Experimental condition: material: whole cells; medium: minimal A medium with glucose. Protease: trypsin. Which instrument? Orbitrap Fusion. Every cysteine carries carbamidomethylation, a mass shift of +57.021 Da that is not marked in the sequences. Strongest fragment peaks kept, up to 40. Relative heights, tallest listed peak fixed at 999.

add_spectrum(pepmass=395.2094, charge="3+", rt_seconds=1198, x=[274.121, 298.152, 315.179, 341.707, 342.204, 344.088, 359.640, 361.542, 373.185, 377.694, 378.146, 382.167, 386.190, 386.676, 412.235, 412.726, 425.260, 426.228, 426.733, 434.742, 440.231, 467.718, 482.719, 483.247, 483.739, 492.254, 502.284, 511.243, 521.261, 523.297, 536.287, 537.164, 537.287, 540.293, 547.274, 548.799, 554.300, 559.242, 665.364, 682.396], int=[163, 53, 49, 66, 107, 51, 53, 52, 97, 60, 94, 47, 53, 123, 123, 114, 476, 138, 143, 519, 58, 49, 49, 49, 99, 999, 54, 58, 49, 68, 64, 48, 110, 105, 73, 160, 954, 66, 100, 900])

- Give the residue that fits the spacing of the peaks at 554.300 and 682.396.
  They sit 128.096 apart, and that matches lysine (K) (residue mass 128.095).

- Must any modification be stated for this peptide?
  Negative.

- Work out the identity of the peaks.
  425.260,y3
554.300,y4
682.396,y5
341.707,y5++
434.742,y6++
492.254,y7++
548.799,y8++
536.287,y4-H2O
665.364,y5-NH3
426.228,y6-NH3++
483.247,y7-H2O++
483.739,y7-NH3++
540.293,y8-NH3++
315.179,internal WK
426.733,y6-NH3++ isotope

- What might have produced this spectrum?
  SLDWKEHIR (high, 99%)

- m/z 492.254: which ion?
  What appears at m/z 492.254 is y7++, namely the last 7 residues (DWKEHIR), charge 2+.

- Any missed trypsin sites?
  The sequence shows 1: after K5.

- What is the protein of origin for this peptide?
  DNA topoisomerase (ATP-hydrolyzing) (NU08_3926, A0A444VTL7, Flavobacterium anhuiense), residues 14 to 22; number of other genes with the same peptide: 1.